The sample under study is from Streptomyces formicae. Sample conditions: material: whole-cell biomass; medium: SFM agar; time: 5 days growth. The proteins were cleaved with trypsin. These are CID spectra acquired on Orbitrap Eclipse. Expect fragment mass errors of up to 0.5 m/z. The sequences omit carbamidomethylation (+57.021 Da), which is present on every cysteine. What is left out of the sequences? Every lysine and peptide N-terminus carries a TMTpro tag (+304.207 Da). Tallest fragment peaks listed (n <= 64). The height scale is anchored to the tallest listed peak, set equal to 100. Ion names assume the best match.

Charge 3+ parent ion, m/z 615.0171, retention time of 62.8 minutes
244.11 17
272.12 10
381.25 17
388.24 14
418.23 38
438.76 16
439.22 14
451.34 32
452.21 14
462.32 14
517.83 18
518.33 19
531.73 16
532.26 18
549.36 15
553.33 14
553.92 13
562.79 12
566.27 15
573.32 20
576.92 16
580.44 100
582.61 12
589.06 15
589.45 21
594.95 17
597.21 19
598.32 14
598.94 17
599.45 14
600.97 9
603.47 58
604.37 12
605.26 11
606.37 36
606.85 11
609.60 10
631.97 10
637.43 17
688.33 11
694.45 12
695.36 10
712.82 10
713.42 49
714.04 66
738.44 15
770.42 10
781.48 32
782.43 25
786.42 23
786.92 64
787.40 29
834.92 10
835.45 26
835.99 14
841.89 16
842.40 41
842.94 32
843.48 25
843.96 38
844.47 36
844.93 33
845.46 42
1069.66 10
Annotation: 713.42 b(10)++, 845.46 y(7), 418.23 y(3), 835.45 b(12)++, 786.42 b(4), 598.94 b(8)++, 549.36 b(7)++, 770.42 b(11)++
Best match: DRPLVIVVNDNER (90%)
Modifications: only the fixed ones | Precursor error: +0.6 ppm | Backbone bonds with an ion: 7 of 12 | Species: Streptomyces formicae | Order not fixed by the main ion series: D1-L4, V5-I6, N9-D10